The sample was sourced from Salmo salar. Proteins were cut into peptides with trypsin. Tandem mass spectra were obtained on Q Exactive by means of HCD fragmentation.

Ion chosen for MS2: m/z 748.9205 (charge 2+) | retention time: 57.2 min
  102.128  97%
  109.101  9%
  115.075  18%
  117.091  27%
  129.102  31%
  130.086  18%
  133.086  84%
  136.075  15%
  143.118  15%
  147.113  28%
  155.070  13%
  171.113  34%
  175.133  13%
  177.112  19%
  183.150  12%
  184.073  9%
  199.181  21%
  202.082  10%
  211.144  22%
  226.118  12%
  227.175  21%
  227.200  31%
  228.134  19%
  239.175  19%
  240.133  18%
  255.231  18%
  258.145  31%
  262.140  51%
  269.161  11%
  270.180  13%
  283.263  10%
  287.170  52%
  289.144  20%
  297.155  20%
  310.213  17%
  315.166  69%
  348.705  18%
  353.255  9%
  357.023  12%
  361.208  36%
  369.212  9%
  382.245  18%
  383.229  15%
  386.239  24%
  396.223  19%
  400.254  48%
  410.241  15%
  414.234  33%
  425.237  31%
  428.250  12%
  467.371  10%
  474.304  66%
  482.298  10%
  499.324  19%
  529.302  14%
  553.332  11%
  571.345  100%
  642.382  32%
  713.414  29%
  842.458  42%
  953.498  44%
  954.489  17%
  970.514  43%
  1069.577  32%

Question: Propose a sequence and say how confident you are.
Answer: IGSGLVQEAAPLVDK (99%)

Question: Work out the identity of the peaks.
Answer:
y1 +K: 147.11
y2 +D: 262.14
y3 +V: 361.21
y5 +PL: 571.35
y6 +A: 642.38
y7 +A: 713.41
y8 +E: 842.46
y9 +Q: 970.51
y10 +V: 1069.58
b2 +IG: 171.11
b3 +S: 258.15
b4 +G: 315.17
b5 +L: 428.25
y1-H2O: 129.10
y1-NH3: 130.09
y5-H2O: 553.33
y7-NH3^2: 348.71
y9-NH3: 953.50
b3-H2O: 240.13
b4-H2O: 297.16
b5-H2O: 410.24
a2: 143.12
a4: 287.17
a5: 400.25
int. PL-CO: 183.15
int. GSG-H2O: 184.07
int. GSG: 202.08
int. PL: 211.14
int. VQ: 228.13
int. GLV: 270.18
int. PLV: 310.21
int. PLVD: 425.24

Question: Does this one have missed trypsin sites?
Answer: None.

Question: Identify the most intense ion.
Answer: The peak at m/z 571.345 is assigned to y5, which represents the last 5 residues (PLVDK), charge 1+.

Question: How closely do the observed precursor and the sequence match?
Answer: A theoretical m/z of 748.9196 puts the error at +1.2 ppm.

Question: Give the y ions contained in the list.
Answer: y1, y2, y3, y5, y6, y7, y8, y9 and y10.